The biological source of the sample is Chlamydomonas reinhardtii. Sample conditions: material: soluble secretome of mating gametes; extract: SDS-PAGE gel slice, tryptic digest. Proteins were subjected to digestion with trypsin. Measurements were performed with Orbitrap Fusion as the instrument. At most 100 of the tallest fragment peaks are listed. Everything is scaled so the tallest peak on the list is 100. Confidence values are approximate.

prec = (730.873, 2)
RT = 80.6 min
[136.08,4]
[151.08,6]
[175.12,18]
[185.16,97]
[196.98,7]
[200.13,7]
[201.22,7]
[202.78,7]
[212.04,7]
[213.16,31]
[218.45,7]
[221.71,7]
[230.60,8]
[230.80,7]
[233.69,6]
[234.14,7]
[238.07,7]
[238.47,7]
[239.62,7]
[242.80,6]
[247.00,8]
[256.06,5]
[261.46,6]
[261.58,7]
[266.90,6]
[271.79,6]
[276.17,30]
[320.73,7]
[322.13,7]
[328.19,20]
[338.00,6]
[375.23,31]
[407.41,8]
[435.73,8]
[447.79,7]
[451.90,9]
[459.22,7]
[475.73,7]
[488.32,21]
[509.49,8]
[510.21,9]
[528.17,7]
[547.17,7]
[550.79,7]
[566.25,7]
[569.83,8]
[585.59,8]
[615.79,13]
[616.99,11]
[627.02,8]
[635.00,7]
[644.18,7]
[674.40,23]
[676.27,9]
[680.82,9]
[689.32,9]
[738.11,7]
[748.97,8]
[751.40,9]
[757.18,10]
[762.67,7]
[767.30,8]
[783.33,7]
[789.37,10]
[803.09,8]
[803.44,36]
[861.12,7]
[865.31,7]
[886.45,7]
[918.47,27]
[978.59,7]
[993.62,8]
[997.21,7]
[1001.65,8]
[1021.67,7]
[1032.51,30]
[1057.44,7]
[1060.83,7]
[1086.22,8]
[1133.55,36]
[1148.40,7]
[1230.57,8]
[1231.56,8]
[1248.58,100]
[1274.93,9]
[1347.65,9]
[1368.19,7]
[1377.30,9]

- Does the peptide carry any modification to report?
  No, there is none to report.

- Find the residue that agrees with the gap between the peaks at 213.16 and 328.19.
  Here the gap is 115.03, a match for aspartate (D) with its residue mass of 115.03.

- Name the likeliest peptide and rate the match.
  LVDTNDEWIVTR (confident)

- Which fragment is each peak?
  y1: 175.12
a2: 185.16
b2: 213.16
y2: 276.17
b3: 328.19
y3: 375.23
y4: 488.32
y10-H2O^2: 615.79
y5: 674.40
y6: 803.44
y7: 918.47
y8: 1032.51
y9: 1133.55
y10-H2O: 1230.57
y10-NH3: 1231.56
y10: 1248.58
y11: 1347.65

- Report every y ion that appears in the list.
  y1, y2, y3, y4, y5, y6, y7, y8, y9, y10 and y11.